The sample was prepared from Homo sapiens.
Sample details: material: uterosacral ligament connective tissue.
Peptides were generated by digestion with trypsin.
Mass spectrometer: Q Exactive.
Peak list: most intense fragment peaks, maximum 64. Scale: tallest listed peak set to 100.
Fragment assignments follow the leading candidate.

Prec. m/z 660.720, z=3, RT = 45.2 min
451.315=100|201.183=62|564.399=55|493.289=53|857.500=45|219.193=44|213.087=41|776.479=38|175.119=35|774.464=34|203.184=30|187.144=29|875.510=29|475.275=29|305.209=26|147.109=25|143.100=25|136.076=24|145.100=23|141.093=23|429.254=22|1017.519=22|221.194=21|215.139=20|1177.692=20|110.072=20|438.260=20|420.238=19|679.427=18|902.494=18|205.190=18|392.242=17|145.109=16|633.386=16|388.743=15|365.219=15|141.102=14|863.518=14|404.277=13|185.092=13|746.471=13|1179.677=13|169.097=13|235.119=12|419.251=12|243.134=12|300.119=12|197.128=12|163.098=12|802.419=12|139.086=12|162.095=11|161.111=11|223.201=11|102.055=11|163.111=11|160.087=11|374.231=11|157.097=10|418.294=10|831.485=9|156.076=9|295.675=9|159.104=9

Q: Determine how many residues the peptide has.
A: Residues: 13.

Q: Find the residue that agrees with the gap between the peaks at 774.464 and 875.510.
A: The gap equals 101.046 and corresponds to threonine (T), which has a residue mass of 101.048.

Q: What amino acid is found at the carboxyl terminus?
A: K (lysine).

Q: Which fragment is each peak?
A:
102.055 immonium E
300.119 internal SPD
305.209 intact tag
388.743 y(4)²⁺
392.242 b(1)
451.315 y(1)
475.275 b(2)-H2O
493.289 b(2)
564.399 y(2)
679.427 y(3)
746.471 a(5)
774.464 b(5)
776.479 y(4)
857.500 b(6)-H2O
863.518 y(5)
875.510 b(6)

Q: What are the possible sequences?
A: [iTRAQ8plex]-STPAITLESPDIK[iTRAQ8plex]
Estimated confidence: 0.99
Not ruled out: none in contention

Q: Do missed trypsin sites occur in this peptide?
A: Missed cleavages: none.

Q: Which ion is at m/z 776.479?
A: Peak at m/z 776.479, assigned y(4): the last 4 residues (PDIK), charge 1+.

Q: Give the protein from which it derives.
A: NADH-cytochrome b5 reductase 3 (CYB5R3, P00387), residues 30 to 42.

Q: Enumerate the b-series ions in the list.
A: b1, b2, b5 and b6.